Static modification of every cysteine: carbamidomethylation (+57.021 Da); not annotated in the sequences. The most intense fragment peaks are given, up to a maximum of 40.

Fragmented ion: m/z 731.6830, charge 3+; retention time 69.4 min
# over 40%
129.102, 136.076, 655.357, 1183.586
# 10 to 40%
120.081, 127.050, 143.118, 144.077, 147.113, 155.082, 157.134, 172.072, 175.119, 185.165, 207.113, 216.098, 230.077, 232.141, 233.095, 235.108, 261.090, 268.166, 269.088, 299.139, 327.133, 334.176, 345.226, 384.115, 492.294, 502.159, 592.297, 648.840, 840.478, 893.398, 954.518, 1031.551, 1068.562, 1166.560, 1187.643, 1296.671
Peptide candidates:
1. NGNDYYAVIDNNGKYFIGR - almost certain, 99%
Formula: C98H141N27O31; Calculated monoisotopic mass: 2192.0287 Da; Cleavages seen: 11 of 18; Protein: Antigen, putative (TDE_2699, Q73J77); Taxon: Treponema denticola; Measured neutral mass: 2192.027 Da; Stretches of unproven order: N1-G2, N3-V8, G13-K14
Ion assignments: 136.076 [Y immonium], 655.357 [y5], 1183.586 [y10], 235.108 [internal-YA], 175.119 [y1], 1296.671 [y11], 120.081 [F immonium], 1068.562 [y9], 232.141 [y2], 492.294 [y4], 172.072 [b2], 840.478 [y7], 269.088 [b3-17], 384.115 [b4-17], 1166.560 [y10-17], 648.840 [y11(2+)], 327.133 [internal-YY], 299.139 [internal-YY-28], 207.113 [internal-YA-28], 230.077 [internal-ND], 345.226 [y3], 144.077 [a2], 334.176 [internal-YAV], 954.518 [y8], 592.297 [y10(2+)]

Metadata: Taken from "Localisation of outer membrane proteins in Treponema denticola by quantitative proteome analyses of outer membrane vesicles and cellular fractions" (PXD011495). Origin (species): Treponema denticola ATCC 35405. The sample: strain: ATCC 35405. The protease used was trypsin. MS/MS on Q Exactive, fragmentation by HCD.